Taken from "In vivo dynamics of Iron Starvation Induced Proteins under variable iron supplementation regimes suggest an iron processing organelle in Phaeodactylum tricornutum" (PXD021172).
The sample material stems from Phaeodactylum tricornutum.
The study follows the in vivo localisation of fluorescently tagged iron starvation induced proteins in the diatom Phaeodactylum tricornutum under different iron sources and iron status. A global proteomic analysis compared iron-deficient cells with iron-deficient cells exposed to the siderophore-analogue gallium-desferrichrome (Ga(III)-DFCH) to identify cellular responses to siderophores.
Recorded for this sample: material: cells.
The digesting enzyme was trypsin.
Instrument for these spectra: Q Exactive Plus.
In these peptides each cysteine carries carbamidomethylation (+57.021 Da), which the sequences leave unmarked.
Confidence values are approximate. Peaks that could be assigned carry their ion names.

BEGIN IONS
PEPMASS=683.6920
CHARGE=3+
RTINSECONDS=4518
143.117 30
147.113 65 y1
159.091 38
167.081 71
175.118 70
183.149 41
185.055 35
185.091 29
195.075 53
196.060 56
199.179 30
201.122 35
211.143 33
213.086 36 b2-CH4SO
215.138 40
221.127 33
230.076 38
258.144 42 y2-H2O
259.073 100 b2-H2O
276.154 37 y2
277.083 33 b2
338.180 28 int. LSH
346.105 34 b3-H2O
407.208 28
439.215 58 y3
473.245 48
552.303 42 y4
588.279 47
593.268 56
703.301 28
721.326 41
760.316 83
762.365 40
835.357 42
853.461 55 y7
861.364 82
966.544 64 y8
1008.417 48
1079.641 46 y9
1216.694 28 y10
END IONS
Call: EM(+15.99)SPATLSHLLSTLLYEK
Confidence: very strong
Close rivals: n/a
Mods: oxidation on M2
Molecular formula: C91H149N21O30S
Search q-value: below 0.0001
Protein match: Proteasome subunit beta (PHATRDRAFT_30003, B7G8Z3)
Neutral mass: 2048.054 Da
Residues the ladder does not order: E1-M2, S3-S8, S12-L14